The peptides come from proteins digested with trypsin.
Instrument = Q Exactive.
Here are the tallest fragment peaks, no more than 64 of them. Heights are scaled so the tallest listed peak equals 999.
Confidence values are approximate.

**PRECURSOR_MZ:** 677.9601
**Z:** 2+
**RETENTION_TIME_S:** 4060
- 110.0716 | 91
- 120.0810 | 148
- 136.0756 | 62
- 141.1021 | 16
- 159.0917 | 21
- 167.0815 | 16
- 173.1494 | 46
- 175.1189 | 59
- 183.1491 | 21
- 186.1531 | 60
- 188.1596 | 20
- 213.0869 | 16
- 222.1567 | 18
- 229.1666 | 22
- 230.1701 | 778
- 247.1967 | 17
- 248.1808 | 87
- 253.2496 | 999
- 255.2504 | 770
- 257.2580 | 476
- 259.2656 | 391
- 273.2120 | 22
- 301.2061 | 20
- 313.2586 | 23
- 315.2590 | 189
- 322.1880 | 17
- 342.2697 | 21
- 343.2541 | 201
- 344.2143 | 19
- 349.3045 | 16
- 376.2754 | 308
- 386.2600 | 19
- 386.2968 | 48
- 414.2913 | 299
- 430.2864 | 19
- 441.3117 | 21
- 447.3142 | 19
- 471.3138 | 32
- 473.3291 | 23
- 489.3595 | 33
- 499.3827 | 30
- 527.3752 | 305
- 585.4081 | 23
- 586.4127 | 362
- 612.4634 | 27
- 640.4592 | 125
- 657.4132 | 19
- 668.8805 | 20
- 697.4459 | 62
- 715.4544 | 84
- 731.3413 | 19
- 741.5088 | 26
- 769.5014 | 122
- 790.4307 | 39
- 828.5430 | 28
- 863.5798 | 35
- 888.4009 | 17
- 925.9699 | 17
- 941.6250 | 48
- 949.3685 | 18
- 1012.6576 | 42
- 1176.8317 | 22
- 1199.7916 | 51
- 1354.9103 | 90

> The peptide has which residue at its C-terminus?
K = lysine.

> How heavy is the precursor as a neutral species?
1353.906 Da [(m/z − 1.00728) × 2].

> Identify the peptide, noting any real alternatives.
1. [+229.1629]-IALIEPLK[+229.1629] 99%

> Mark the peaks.
376.2754 is y1, 489.3595 is y2, 586.4127 is y3, 715.4544 is y4, 828.5430 is y5, 941.6250 is y6, 471.3138 is y6^2, 1012.6576 is y7, 343.2541 is b1, 414.2913 is b2, 527.3752 is b3, 640.4592 is b4, 769.5014 is b5, 697.4459 is y4-H2O, 315.2590 is a1, 386.2968 is a2, 499.3827 is a3, 612.4634 is a4, 741.5088 is a5, 1354.9103 is parent, 230.1701 is tag ion

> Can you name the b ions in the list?
b1, b2, b3, b4 and b5.